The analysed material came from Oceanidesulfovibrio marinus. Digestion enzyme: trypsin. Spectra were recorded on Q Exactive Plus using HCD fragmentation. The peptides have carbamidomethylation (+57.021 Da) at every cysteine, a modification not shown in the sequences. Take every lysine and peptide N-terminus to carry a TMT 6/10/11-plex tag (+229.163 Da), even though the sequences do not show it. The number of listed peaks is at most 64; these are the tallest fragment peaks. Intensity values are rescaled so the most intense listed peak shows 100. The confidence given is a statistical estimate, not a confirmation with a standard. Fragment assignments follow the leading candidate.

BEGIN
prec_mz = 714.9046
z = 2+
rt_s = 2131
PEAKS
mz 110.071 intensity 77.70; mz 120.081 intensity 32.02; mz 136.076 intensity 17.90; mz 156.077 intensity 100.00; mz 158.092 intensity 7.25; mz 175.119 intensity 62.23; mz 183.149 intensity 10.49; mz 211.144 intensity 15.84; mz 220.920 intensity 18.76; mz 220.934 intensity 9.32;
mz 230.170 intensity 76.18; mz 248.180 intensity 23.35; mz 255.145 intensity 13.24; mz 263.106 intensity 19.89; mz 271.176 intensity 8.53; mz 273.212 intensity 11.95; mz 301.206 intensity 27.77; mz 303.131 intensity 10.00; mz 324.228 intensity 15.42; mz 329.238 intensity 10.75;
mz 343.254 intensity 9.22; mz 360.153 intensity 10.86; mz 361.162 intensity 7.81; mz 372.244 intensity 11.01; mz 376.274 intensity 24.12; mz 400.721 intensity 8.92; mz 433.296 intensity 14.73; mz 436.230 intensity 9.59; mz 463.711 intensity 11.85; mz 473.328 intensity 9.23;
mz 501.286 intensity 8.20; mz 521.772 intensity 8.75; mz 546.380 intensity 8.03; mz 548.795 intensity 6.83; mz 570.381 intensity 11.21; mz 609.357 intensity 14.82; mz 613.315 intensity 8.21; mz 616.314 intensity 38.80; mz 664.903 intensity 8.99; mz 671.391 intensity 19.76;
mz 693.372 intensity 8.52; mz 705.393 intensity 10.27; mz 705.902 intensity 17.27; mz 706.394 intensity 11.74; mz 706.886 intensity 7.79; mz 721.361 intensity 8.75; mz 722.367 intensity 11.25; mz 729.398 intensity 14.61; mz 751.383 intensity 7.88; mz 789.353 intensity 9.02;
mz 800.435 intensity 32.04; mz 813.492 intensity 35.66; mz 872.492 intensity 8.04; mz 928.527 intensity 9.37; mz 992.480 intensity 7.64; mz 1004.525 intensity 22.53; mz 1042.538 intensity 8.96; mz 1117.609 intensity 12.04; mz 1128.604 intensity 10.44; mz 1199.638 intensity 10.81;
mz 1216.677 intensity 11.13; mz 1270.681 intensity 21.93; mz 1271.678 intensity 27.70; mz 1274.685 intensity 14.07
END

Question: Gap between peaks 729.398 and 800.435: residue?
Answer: Difference 71.037, in line with alanine (A) (residue mass 71.037).

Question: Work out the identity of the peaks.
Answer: 158.092 -> y1-17 | 175.119 -> y1 | 230.170 -> whole tag | 271.176 -> y2-17 | 273.212 -> a1 | 301.206 -> b1 | 372.244 -> b2 | 501.286 -> b3 | 616.314 -> b4 | 705.902 -> p-18^2+ | 706.394 -> p-17^2+ | 729.398 -> b5 | 800.435 -> b6 | 813.492 -> y7 | 928.527 -> y8 | 1042.538 -> b8 | 1128.604 -> y10

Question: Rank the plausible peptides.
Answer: AAEDLANQVLR [99%]

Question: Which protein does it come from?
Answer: tRNA nucleotidyltransferase (E8L03_04535, A0ABX6NCB1), residues 93 to 103.

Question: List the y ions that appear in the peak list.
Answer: y1, y7, y8 and y10.